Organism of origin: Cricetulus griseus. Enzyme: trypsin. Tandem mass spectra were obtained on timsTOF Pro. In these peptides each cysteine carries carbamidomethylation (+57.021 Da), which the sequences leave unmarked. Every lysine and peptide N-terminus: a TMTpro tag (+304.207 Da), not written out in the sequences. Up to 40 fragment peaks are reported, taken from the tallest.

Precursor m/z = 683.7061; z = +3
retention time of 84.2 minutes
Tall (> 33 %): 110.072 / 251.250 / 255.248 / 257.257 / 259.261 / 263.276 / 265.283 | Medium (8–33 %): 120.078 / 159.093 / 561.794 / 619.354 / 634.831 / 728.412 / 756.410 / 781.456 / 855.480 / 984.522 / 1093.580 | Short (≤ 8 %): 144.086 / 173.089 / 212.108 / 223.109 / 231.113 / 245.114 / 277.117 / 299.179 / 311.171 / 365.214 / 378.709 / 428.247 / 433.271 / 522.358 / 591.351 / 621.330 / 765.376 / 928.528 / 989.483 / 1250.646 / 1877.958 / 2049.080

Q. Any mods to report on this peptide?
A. No, none to report.

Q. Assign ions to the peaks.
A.
Imm-H	110.072
Imm-F	120.078
Imm-W	159.093
b3++	378.709
b4++	428.247
b1	433.271
y2	522.358
a2	591.351
b2	619.354
b7++	634.831
a3	728.412
b3	756.410
y4	781.456
b4	855.480
y5	928.528
b5	984.522
b7-H2O	1250.646

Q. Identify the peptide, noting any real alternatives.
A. QWHVEHFVCAK (prob. 0.99)

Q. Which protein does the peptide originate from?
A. LIM and senescent cell antigen-like-containing domain protein (Lims1, A0A8C2MBA3), residues 273 to 283 (other genes whose proteins hold it: 3).

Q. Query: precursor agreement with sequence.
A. m/z calculated: 683.7043. Resulting error: +2.6 ppm.

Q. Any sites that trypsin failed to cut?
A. None were missed.

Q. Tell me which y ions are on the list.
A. y2, y4 and y5.